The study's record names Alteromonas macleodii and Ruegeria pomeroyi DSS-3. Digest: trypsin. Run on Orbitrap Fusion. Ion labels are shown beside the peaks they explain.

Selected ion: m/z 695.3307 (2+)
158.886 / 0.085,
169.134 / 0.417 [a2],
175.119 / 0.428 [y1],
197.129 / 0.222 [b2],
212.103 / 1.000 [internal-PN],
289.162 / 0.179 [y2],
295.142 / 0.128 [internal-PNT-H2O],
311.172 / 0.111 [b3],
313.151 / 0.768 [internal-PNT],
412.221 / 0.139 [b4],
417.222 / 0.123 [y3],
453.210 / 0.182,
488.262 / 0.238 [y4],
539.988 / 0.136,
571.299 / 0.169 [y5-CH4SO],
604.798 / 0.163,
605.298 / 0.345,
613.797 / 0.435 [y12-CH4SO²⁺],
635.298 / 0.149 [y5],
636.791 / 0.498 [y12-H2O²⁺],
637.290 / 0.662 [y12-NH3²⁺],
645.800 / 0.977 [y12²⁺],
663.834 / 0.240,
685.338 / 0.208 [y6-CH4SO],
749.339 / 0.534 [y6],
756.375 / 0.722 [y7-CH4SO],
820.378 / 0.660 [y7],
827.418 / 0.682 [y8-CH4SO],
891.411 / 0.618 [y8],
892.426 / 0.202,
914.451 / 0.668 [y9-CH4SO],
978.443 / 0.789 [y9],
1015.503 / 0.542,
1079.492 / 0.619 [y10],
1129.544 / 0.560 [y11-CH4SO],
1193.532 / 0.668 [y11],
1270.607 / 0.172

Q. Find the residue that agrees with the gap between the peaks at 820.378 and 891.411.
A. The gap amounts to 71.033; the matching residue is alanine (A) at residue mass 71.037.

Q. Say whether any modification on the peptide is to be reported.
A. Yes, the peptide carries oxidation on M9.

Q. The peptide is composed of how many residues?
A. 13 amino acid residues.

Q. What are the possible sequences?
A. VPNTSAANM[+15.9949]AQNR (0.99)

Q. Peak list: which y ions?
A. y1, y2, y3, y4, y5, y6, y7, y8, y9, y10, y11 and y12.

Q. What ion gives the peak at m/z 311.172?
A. The signal at m/z 311.172 corresponds to b3, namely the first 3 residues (VPN), charge 1+.